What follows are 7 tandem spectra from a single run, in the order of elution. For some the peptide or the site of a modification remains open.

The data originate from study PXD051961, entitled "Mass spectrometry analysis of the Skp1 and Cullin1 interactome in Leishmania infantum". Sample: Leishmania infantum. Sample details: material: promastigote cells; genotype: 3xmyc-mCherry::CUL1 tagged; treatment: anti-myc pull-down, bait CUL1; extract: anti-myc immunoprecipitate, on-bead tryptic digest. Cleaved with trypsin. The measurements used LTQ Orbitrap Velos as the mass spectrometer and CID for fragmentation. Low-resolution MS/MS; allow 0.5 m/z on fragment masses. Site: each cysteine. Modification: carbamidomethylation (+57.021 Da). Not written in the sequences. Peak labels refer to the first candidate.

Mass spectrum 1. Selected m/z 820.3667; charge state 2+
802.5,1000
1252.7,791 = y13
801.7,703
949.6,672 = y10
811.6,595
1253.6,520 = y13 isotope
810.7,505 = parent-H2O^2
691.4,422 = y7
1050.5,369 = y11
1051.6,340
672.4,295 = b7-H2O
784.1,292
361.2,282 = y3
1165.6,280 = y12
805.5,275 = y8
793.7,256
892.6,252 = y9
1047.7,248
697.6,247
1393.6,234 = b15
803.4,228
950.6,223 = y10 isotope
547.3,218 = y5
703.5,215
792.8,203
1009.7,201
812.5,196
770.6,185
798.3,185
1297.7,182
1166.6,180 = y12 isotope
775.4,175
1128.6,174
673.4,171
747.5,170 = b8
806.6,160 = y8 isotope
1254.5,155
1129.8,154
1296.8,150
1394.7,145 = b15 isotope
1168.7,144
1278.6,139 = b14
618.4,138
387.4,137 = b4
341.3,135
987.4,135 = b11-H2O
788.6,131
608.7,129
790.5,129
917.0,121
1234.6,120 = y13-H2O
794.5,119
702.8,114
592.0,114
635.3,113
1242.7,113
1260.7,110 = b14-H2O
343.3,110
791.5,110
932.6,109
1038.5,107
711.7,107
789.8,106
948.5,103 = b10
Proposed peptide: ESGISDTGSNGSSVDAR via the M+1 peak
Confidence: 99%
Share of listed intensity explained: 45% | Source protein: Mitochondrial_RNA_binding_complex_1_subunit (LINF_330034300, A0A6L0XN28) | Location: 181-197

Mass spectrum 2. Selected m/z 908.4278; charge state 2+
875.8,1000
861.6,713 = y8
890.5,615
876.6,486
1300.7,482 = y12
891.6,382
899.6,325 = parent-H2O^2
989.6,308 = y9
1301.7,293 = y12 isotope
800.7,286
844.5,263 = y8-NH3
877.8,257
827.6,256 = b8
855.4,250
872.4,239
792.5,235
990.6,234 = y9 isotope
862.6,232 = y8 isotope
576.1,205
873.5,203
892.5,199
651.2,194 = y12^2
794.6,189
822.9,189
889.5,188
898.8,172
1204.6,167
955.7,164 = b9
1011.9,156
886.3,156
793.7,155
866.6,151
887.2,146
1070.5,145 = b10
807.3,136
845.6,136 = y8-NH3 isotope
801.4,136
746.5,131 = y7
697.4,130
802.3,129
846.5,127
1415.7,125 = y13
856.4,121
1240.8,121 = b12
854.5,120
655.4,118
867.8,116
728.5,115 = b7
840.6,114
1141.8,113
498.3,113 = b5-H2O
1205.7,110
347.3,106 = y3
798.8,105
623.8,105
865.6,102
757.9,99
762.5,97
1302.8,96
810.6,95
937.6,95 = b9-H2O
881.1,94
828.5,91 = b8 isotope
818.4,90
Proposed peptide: ATLDDPDVQN[+0.9840]GITQGDR
Confidence: 99%
Share of listed intensity explained: 36% | Source protein: Heat shock 70 kDa protein (LINF_260017400, A0A6L0XHB0) | Location: 552-568

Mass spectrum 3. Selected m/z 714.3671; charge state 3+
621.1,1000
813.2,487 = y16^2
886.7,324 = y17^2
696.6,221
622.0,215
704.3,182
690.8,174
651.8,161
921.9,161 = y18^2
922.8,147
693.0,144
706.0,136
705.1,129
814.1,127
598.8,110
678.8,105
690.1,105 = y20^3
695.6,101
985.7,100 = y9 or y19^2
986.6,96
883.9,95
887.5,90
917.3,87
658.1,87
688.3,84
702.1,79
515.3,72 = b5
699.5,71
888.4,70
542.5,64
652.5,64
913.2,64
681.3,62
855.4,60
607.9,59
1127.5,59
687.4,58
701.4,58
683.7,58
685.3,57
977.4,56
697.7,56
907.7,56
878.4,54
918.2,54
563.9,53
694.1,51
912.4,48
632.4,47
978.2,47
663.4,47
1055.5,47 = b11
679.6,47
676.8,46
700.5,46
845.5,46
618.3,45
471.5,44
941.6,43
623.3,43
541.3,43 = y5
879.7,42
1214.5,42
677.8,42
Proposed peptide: APQAFPTVDGAVVDTEGLHSK via the M+2 peak
Confidence: 70%

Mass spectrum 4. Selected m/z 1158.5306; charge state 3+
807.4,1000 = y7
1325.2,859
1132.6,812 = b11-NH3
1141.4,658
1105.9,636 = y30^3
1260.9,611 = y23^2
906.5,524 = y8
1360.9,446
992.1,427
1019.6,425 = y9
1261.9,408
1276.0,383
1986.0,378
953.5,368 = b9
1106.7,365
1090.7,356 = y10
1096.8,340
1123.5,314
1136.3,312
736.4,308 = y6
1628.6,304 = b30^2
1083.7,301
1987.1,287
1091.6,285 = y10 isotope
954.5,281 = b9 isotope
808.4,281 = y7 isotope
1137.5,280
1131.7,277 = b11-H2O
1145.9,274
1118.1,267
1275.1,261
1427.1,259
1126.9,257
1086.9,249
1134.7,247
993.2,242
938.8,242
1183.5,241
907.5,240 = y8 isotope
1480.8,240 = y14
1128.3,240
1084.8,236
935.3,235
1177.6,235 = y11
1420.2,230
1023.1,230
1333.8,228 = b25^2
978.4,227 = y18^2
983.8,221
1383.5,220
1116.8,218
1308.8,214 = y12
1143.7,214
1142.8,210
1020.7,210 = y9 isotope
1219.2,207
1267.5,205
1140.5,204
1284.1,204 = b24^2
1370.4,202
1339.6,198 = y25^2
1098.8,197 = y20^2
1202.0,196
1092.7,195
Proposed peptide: SAEKDTYGTPVQQLTEEDGDMSALVANCEDAK via the M+1 peak
Confidence: 85%
Share of listed intensity explained: 42% | Source protein: Hypothetical_protein_-_conserved (LINF_190017000, A0A6L0XFL6) | Location: 268-299

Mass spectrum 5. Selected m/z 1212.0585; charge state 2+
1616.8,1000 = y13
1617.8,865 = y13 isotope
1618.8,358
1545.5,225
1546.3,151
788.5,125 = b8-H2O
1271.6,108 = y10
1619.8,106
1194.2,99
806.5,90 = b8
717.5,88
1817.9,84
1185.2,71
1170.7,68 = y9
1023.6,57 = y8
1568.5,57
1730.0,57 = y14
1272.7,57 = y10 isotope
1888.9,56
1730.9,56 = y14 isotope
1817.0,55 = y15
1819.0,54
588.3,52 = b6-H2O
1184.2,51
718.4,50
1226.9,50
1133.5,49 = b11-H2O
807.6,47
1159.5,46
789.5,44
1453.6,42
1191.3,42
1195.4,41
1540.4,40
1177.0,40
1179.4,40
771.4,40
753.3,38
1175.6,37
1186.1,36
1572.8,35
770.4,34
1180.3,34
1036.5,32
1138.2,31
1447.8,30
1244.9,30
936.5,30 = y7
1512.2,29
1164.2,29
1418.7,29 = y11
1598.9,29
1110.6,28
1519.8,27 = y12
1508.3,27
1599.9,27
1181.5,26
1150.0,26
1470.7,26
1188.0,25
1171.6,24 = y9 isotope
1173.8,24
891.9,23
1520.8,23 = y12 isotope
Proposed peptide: TM[+15.9949]SQAASIPTFTFSEECELTR via the M+1 peak
Confidence: 99%
Share of listed intensity explained: 52% | Source protein: Dihydrolipoamide acetyltransferase component of pyruvate dehydrogenase complex (LINF_050006700, A0A6L0WHQ2) | Location: 258-278

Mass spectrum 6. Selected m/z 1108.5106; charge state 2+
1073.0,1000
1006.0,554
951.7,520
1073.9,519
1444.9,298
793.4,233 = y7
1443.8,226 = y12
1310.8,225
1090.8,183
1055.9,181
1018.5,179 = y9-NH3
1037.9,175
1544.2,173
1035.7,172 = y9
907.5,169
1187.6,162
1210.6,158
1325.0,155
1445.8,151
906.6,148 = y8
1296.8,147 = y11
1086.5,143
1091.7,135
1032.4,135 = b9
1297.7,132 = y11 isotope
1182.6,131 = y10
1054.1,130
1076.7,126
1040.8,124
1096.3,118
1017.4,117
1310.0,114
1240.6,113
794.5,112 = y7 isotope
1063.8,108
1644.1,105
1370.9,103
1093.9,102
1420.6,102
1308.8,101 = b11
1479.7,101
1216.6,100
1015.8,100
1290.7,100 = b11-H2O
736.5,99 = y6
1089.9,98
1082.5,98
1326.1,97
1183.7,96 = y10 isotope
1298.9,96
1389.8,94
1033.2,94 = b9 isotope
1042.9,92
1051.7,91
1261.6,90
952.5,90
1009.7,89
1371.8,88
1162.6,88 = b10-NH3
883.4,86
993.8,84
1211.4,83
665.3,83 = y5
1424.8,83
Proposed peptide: IEENADVFNFELGAEDVM[+15.9949]R via the M+2 peak
Confidence: 90%
Share of listed intensity explained: 22%

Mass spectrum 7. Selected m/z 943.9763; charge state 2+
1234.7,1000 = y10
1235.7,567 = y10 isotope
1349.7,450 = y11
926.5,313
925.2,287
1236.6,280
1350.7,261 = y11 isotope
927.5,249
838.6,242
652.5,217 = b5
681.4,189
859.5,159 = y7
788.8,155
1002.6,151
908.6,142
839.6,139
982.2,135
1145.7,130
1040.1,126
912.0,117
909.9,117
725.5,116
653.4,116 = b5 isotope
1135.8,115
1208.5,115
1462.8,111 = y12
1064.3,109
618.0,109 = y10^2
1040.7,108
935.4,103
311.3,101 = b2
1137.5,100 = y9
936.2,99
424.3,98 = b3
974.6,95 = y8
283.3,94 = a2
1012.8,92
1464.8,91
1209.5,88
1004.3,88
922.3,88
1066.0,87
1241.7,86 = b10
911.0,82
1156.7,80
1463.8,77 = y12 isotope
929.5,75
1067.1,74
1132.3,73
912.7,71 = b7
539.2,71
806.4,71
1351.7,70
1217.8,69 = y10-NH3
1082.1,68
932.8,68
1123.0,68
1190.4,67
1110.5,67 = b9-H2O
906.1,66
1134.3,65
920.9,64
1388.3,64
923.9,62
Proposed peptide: YFLLDPYDTLNENLR via the M+1 peak
Confidence: 99%
Share of listed intensity explained: 42% | Source protein: HIT_zinc_finger/Zinc_finger_C-x8-C-x5-C-x3-H_type _(And_similar)_-_putative (LINF_280008900, A0A6L0XJR0) | Location: 442-456